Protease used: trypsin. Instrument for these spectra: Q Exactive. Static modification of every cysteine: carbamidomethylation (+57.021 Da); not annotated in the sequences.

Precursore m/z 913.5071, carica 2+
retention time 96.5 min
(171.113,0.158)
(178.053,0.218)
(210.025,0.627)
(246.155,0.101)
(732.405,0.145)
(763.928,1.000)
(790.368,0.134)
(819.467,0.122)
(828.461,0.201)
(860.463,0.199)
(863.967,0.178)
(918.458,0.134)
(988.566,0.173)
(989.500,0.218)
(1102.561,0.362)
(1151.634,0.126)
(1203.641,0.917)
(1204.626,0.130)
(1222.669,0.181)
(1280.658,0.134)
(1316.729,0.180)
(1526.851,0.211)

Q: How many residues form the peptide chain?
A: It has 17 residues.

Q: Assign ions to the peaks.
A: 790.368 is y7, 918.458 is y8 +K, 989.500 is y9 +A, 1203.641 is y11 +TL, 1316.729 is y12 +I, 1526.851 is y14 +PL, 763.928 is y14(2+), 828.461 is y15(2+) +E, 863.967 is y16(2+) +A, 171.113 is b2 +VA

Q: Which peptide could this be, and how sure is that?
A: VAEPLITLAKEDSVANR, high, 99%

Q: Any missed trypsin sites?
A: Total missed: 1 (after K10).